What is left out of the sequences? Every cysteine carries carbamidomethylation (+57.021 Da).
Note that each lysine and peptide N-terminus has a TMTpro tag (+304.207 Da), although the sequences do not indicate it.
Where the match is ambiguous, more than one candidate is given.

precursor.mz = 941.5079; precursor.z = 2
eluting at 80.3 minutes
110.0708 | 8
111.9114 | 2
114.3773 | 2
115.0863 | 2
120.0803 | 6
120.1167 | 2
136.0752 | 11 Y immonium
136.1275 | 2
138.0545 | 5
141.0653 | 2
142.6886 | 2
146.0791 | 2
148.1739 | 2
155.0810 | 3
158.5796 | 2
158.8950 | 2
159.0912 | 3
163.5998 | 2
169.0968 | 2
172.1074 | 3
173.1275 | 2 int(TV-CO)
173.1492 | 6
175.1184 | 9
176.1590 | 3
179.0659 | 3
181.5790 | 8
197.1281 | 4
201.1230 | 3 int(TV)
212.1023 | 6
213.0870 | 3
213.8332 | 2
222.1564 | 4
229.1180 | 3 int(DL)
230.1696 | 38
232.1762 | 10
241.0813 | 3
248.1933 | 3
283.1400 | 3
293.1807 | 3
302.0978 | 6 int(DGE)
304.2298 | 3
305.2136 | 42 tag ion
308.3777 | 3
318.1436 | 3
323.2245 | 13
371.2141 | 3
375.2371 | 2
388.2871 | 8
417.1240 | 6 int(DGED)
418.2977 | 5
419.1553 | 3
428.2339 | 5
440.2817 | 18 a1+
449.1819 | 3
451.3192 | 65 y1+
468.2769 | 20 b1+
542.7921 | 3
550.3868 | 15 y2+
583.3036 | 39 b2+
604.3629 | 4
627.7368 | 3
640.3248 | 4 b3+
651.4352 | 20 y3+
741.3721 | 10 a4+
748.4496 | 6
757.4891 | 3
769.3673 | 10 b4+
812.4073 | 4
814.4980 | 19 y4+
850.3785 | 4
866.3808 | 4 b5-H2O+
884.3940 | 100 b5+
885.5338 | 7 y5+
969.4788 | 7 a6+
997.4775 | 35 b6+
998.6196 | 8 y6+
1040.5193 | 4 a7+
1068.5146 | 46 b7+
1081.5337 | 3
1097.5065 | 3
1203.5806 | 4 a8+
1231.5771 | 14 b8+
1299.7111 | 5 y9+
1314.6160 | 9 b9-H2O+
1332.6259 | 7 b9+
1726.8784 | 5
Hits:
1) YDGEDLAYTVK (0.99)
Molecular formula: C73[13C]14H134N14[15N]4O27
Precursor error: -0.2 ppm
Share of listed intensity explained: 68%
Cleavages seen: 10 of 10
Source protein: Fibronectin type-III domain-containing protein 3A (Fndc3a, Q8BX90)
Position in protein: 518-528
Order not shown by the fragments: none

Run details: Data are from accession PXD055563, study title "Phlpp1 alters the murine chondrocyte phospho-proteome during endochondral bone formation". The biological material was derived from Mus musculus. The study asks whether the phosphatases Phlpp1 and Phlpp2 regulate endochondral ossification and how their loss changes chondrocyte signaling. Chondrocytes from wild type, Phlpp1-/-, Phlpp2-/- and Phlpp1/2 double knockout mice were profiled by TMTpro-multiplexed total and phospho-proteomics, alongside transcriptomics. Enzyme used for proteolysis: trypsin. Acquired on Orbitrap Fusion Lumos.